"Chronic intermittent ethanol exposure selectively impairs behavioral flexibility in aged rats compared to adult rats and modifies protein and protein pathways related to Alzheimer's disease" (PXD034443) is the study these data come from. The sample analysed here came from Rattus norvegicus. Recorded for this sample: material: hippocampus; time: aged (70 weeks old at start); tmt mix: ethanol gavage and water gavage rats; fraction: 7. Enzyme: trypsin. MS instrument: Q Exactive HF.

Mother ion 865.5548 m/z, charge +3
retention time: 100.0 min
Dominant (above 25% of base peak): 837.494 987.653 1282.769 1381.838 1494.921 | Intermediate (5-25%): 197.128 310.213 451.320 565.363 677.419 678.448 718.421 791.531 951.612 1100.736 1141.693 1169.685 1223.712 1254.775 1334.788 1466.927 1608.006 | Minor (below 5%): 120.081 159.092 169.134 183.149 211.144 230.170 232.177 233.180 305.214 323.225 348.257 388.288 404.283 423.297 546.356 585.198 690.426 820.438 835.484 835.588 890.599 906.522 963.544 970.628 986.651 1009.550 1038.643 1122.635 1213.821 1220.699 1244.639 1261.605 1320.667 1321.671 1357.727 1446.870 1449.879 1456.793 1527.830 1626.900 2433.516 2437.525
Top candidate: [+304.2071]-VK[+304.2071]DSMLVLLPVLLNK[+304.2071]
Estimated probability: 99%
Chemical formula: C102[13C]21H215N21[15N]6O29S
Intensity explained: 76%
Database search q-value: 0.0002
Species: Rattus norvegicus
Order taken from the database: K2-D3
Annotated peaks:
169.134: int PV-28
183.149: int LP-28
197.128: int PV
211.144: int LP
305.214: tag ion
310.213: int LPV
404.283: b1
423.297: int VLLP
451.320: y1
565.363: y2
678.448: y3
791.531: y4
890.599: y5
951.612: b3
970.628: y6-17
987.653: y6
1038.643: b4
1100.736: y7
1141.693: a5
1169.685: b5
1213.821: y8
1254.775: a6
1282.769: b6
1381.838: b7
1466.927: a8
1494.921: b8
1608.006: b9